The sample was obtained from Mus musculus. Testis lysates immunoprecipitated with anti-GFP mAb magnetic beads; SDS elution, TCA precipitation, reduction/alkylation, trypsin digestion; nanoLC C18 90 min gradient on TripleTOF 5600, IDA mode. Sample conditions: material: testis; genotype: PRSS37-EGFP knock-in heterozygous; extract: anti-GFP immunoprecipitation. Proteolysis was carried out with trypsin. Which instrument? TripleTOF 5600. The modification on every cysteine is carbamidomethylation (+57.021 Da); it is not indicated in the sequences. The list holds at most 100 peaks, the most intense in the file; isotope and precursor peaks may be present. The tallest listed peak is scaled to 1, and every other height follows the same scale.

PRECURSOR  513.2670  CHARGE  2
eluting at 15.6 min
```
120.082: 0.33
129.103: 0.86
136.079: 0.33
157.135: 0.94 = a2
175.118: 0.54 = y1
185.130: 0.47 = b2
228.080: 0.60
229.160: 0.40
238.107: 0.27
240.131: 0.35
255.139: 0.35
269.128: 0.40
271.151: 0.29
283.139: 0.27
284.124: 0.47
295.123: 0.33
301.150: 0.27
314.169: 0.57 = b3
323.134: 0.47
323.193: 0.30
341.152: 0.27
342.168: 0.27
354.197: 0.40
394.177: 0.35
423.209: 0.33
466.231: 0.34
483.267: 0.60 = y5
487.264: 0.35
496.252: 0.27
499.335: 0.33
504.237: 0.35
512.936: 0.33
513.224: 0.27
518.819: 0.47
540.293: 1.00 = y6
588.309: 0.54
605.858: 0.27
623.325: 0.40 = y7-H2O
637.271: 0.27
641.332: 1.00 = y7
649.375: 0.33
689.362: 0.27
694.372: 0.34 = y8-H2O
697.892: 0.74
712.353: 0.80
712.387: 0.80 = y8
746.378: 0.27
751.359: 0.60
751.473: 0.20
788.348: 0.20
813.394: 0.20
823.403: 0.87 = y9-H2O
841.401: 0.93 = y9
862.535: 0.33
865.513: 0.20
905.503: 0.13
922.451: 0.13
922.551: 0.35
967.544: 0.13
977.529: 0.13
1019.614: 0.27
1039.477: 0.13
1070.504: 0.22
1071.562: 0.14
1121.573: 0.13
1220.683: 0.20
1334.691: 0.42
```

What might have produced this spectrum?
ALEATGPGGPR (confidence 0.90)

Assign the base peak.
m/z 540.293 represents y6, namely the last 6 residues (GPGGPR), charge 1+.